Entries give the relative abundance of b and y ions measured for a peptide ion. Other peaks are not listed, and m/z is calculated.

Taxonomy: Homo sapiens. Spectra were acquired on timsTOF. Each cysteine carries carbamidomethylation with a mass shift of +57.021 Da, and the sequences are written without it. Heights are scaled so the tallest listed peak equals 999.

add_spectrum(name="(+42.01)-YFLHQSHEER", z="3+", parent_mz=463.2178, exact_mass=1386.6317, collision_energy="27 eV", ms2=[(353.150,521,"b2"),(393.180,999,"y6^2"),(461.710,500,"y7^2"),(466.234,579,"b3"),(518.252,384,"y8^2"),(570.263,999,"y4"),(591.786,630,"y9^2"),(603.293,550,"b4"),(657.295,934,"y5"),(731.351,652,"b5"),(785.354,434,"y6"),(818.383,558,"b6"),(922.413,405,"y7")])

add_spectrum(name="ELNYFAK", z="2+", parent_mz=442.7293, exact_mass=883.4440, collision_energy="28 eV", ms2=[(218.150,186,"y2"),(243.134,53,"b2"),(357.177,91,"b3"),(365.218,628,"y3"),(520.240,54,"b4"),(528.282,418,"y4"),(642.325,999,"y5"),(667.309,58,"b5"),(755.409,154,"y6")])

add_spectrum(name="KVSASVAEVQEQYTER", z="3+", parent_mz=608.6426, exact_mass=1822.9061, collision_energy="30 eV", ms2=[(315.203,333,"b3"),(405.209,342,"y3"),(413.190,868,"y6^2"),(436.248,680,"b9^2"),(477.220,676,"y7^2"),(526.754,455,"y8^2"),(564.798,779,"b11^2"),(568.273,722,"y4"),(572.340,361,"b6"),(626.794,586,"y10^2"),(643.377,764,"b7"),(696.331,896,"y5"),(710.359,638,"b13^2"),(719.844,417,"y12^2"),(772.420,764,"b8"),(825.374,999,"y6"),(825.404,117,"b15^2"),(848.413,413,"y15^2"),(871.488,295,"b9"),(953.432,417,"y7"),(999.547,324,"b10"),(1052.501,174,"y8"),(1181.543,188,"y9"),(1256.648,361,"b12")])

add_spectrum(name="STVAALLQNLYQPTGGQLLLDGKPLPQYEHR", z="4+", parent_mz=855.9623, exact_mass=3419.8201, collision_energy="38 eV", ms2=[(189.087,108,"b2"),(288.155,285,"b3"),(312.178,86,"y2"),(359.193,311,"b4"),(415.201,117,"y6^2"),(430.230,295,"b5"),(441.220,167,"y3"),(520.270,196,"y8^2"),(543.314,410,"b6"),(584.317,188,"y9^2"),(604.284,68,"y4"),(612.828,170,"y10^2"),(656.398,117,"b7"),(670.341,228,"y11^2"),(726.883,126,"y12^2"),(732.342,199,"y5"),(783.425,120,"y13^2"),(784.456,111,"b8"),(829.395,95,"y6"),(839.967,65,"y14^2"),(898.499,228,"b9"),(903.997,117,"y15^2"),(932.507,105,"y16^2"),(961.018,142,"y17^2"),(1011.542,173,"y18^2"),(1011.583,222,"b10"),(1039.532,83,"y8"),(1060.068,999,"y19^2"),(1124.098,283,"y20^2"),(1174.647,44,"b11"),(1205.629,249,"y21^2"),(1224.648,187,"y10"),(1262.171,62,"y22^2"),(1302.705,43,"b12"),(1319.193,133,"y23^2"),(1339.675,76,"y11"),(1383.222,142,"y24^2"),(1452.759,90,"y12"),(1500.806,99,"b14")])

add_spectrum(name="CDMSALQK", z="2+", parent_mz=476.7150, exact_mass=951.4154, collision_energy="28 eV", ms2=[(276.065,482,"b2"),(388.255,411,"y3"),(407.105,180,"b3"),(459.293,262,"y4"),(494.137,235,"b4"),(546.325,999,"y5"),(565.174,748,"b5"),(677.365,599,"y6"),(678.259,270,"b6"),(792.392,129,"y7")])

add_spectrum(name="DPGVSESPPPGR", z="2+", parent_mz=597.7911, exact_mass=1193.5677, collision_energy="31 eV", ms2=[(270.108,989,"b3"),(329.193,494,"y3"),(369.177,561,"b4"),(426.246,463,"y4"),(456.209,551,"b5"),(523.299,494,"y5"),(585.251,530,"b6"),(610.331,268,"y6"),(672.284,669,"b7"),(739.373,350,"y7"),(769.336,458,"b8"),(826.405,999,"y8"),(866.389,376,"b9"),(925.474,494,"y9"),(982.495,247,"y10")])

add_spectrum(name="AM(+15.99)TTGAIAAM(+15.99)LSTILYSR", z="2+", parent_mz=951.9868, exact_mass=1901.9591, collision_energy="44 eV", ms2=[(320.127,704,"b3"),(425.214,475,"y3"),(478.197,410,"b5"),(538.298,628,"y4"),(549.234,295,"b6"),(662.318,207,"b7"),(733.355,524,"b8"),(752.430,999,"y6"),(839.462,186,"y7"),(952.546,164,"y8"),(1151.543,306,"b12"),(1170.619,202,"y10"),(1241.656,333,"y11"),(1425.777,377,"y13"),(1478.759,186,"b15"),(1482.798,557,"y14")])

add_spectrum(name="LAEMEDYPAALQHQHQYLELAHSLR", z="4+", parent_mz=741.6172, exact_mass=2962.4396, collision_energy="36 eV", ms2=[(314.171,770,"b3"),(375.235,465,"y3"),(445.212,137,"b4"),(512.294,370,"y4"),(574.254,206,"b5"),(583.331,286,"y5"),(615.336,408,"y10^2"),(683.865,454,"y11^2"),(689.281,191,"b6"),(696.415,591,"y6"),(747.894,511,"y12^2"),(799.369,221,"b14^2"),(816.424,477,"y13^2"),(825.458,381,"y7"),(852.344,439,"b7"),(867.899,172,"b15^2"),(880.453,488,"y14^2"),(936.995,271,"y15^2"),(938.542,275,"y8"),(972.514,240,"y16^2"),(1008.032,461,"y17^2"),(1020.434,301,"b9"),(1056.558,999,"y18^2"),(1101.605,145,"y9"),(1138.090,347,"y19^2"),(1195.604,328,"y20^2"),(1226.584,320,"b21^2"),(1229.664,164,"y10"),(1260.125,153,"y21^2"),(1366.723,202,"y11"),(1494.781,126,"y12")])

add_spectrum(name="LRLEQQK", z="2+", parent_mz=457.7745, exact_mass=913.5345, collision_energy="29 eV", ms2=[(270.192,525,"b2"),(275.171,303,"y2"),(383.277,662,"b3"),(403.230,394,"y3"),(512.319,799,"b4"),(532.273,451,"y4"),(640.378,999,"b5"),(645.357,263,"y5"),(768.436,657,"b6"),(801.458,417,"y6")])

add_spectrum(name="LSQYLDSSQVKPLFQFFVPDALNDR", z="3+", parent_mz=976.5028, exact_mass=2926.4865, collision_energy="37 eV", ms2=[(400.698,187,"y7^2"),(404.189,403,"y3"),(492.245,759,"b4"),(517.273,502,"y4"),(597.301,637,"y10^2"),(605.329,409,"b5"),(661.330,380,"y11^2"),(703.337,333,"y6"),(720.356,321,"b6"),(734.865,999,"y12^2"),(800.390,456,"y7"),(803.927,631,"b14^2"),(807.388,473,"b7"),(867.957,800,"b15^2"),(894.420,298,"b8"),(899.458,701,"y8"),(903.981,491,"y15^2"),(953.515,625,"y16^2"),(1015.025,444,"b17^2"),(1017.544,292,"y17^2"),(1046.526,310,"y9"),(1061.060,871,"y18^2"),(1064.559,748,"b18^2"),(1113.086,415,"b19^2"),(1121.547,263,"b10"),(1162.089,456,"y20^2"),(1193.595,391,"y10"),(1218.632,339,"y21^2"),(1300.163,666,"y22^2")])

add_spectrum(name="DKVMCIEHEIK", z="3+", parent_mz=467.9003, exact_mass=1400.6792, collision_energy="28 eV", ms2=[(343.198,558,"b3"),(384.716,803,"y6^2"),(389.239,999,"y3"),(474.238,543,"b4"),(507.231,999,"b8^2"),(526.298,536,"y4"),(530.252,847,"y8^2"),(579.786,775,"y9^2"),(634.269,565,"b5"),(655.341,239,"y5"),(747.353,709,"b6"),(768.425,898,"y6"),(928.456,485,"y7"),(1059.496,492,"y8")])

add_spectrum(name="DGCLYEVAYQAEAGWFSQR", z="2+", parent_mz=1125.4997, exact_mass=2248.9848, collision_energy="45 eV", ms2=[(333.086,446,"b3"),(390.210,999,"y3"),(446.170,146,"b4"),(537.278,154,"y4"),(609.234,217,"b5"),(723.357,221,"y5"),(738.276,466,"b6"),(780.379,344,"y6"),(837.345,288,"b7"),(851.416,229,"y7"),(908.382,667,"b8"),(980.458,403,"y8"),(1051.496,324,"y9"),(1071.445,205,"b9"),(1179.554,221,"y10"),(1199.504,166,"b10"),(1270.541,174,"b11"),(1413.655,205,"y12"),(1512.723,107,"y13")])

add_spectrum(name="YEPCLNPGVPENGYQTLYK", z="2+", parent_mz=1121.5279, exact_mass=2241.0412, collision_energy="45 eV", ms2=[(524.308,999,"y4"),(777.324,767,"b6"),(1030.466,312,"b9"),(1212.589,456,"y10"),(1465.732,424,"y13")])

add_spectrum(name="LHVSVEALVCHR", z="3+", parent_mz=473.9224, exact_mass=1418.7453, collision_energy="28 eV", ms2=[(251.150,583,"b2"),(350.219,429,"b3"),(437.251,526,"b4"),(472.209,270,"y3"),(492.258,393,"y8^2"),(536.319,318,"b5"),(571.277,999,"y4"),(585.308,707,"y10^2"),(623.324,367,"b11^2"),(665.362,186,"b6"),(684.361,354,"y5"),(736.399,566,"b7"),(755.398,588,"y6"),(849.483,150,"b8"),(884.441,813,"y7"),(1070.541,265,"y9")])